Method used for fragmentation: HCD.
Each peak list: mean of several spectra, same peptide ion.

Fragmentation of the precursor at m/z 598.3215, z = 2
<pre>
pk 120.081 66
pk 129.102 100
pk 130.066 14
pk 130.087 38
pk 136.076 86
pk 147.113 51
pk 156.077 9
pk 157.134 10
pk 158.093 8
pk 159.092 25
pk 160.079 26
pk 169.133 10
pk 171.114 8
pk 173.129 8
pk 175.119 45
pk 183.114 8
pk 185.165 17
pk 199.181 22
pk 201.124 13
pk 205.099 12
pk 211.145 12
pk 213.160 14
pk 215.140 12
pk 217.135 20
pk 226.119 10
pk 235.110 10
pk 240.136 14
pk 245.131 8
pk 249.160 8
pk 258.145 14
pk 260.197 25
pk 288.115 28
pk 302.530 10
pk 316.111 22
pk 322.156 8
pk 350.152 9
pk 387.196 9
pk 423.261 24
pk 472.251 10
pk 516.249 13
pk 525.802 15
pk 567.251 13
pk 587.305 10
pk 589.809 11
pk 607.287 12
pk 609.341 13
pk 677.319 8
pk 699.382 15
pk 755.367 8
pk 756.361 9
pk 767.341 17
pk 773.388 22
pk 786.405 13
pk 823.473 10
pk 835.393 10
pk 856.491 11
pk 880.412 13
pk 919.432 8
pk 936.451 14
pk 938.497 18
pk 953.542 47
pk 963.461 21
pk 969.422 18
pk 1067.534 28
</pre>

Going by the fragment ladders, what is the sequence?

The precursor sits at m/z 598.3215 with charge 2+, so the neutral mass is 1194.628 Da.

y fragments, read from the C-terminus, starting with one water and one proton (19.018):
y1 147.113: +128.095 = K
y2 260.197: +113.084 = L/I
y3 423.261: +163.064 = Y
y4 609.341: +186.080 = W
y6 823.473: +214.132 = possibly L/I + T (order not shown)
y7 938.497: +115.024 = D
y8 1067.534: +129.037 = E
Whole peptide (MH+) minus the last y ion: 128.10 = K

Reading from the N-terminal end, the b series starts at a proton (1.007):
b2 258.145: +257.138 = possibly E + K, or R + T (order not shown)
b ion 587.305: +329.160 = a gap, left open
b ion 773.388: +186.083 = W
b ion 936.451: +163.063 = Y
Beyond the last b ion, up to the whole peptide (MH+, less water): 241.17 = possibly K + L/I (order not shown)

Combined: KED<214.132>WYLK. These steps give only the mass of each gap. Mass does not tell L from I, so L stands for either.

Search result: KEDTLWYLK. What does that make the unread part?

TL weighs 214.132, for the gap of 214.132.
The peptide's calculated mass is 1194.628 Da.

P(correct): 99%
Interpreted peaks: 147.113: y1 | 260.197: y2 | 423.261: y3 | 609.341: y4 | 823.473: y6 | 938.497: y7 | 1067.534: y8 | 258.145: b2 | 587.305: b5 | 773.388: b6 | 387.196: b6++ | 936.451: b7 | 129.102: y1-H2O | 130.087: y1-NH3 | 240.136: b2-H2O | 755.367: b6-H2O | 756.361: b6-NH3 | 589.809: p-NH3++ | 516.249: int DTLW | 136.076: imm(Y) | 159.092: imm(W)